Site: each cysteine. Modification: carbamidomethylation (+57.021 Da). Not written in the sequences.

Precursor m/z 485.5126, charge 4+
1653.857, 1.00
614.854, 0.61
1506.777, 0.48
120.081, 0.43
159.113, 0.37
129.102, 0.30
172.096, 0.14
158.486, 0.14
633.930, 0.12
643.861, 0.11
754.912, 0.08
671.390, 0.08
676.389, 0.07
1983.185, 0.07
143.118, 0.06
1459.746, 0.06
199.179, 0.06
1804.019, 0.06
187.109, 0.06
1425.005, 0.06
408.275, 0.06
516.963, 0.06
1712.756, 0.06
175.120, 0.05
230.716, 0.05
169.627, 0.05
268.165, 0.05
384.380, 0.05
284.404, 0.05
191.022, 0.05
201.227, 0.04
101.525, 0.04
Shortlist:
1. VSVFGYDLEKDVVNAKR: 0.90
Chemical formula: C87H139N23O27
Mass error: +0.1 ppm
Backbone bonds with an ion: 5 of 16
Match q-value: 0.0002
Observed mass: 1938.021 Da
Order not shown by the fragments: V1-S2, G5-Y6, D7-K16
Peak assignments: 120.081 imm F, 159.113 a2, 175.120 y1, 187.109 b2, 268.165 b3-H2O, 643.861 y11++, 1506.777 y13, 1653.857 y14

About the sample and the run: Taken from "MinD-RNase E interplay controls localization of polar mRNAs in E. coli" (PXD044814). Taxonomy: Escherichia coli. The peptides result from digestion with trypsin. The mass spectrometer used for acquisition was Q Exactive Plus. The software merged each recognised isotope cluster into one peak at charge 1.